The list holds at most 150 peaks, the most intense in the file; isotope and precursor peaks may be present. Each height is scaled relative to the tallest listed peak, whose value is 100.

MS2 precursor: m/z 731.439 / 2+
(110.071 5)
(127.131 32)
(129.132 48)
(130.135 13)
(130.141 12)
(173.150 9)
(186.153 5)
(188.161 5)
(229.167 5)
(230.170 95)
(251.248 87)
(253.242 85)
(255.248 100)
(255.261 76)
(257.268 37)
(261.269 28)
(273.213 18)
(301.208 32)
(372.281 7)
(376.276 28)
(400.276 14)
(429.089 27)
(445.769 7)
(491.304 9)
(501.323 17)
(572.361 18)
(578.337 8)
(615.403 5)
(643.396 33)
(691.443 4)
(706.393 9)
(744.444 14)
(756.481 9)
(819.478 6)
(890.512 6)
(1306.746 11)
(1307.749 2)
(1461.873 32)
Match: (+229.16)-AVTAALQSDK(+229.16) 0.99
Modified residues: a TMT 6/10/11-plex tag on the N-terminus and a TMT 6/10/11-plex tag on K10
Molecular formula: C58[13C]8H114N14[15N]2O20
Calculated monoisotopic mass: 1460.8604 Da
Backbone bonds with an ion: 9 of 9
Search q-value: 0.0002
Observed mass: 1460.863 Da
Fragment matches: 376.28 = y1, 491.30 = y2, 578.34 = y3, 706.39 = y4, 819.48 = y5, 890.51 = y6, 301.21 = b1, 400.28 = b2, 501.32 = b3, 572.36 = b4, 643.40 = b5, 756.48 = b6, 273.21 = a1, 372.28 = a2, 615.40 = a5, 1461.87 = parent, 230.17 = cleaved tag, 127.13 = reporter ion, 129.13 = reporter ion, 130.14 = reporter ion, 130.14 = reporter ion

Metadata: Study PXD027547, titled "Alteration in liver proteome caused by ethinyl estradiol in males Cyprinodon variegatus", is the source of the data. Taxon: Cyprinodon variegatus. Sample conditions: run type: fraction series; material: liver; sex: male; TMT mix: 5 ethinyl estradiol 100 ng/L pools and 5 solvent control (DMSO) pools; time: 7 days exposure. For digestion, trypsin was used. Spectra were acquired on LTQ Orbitrap Elite.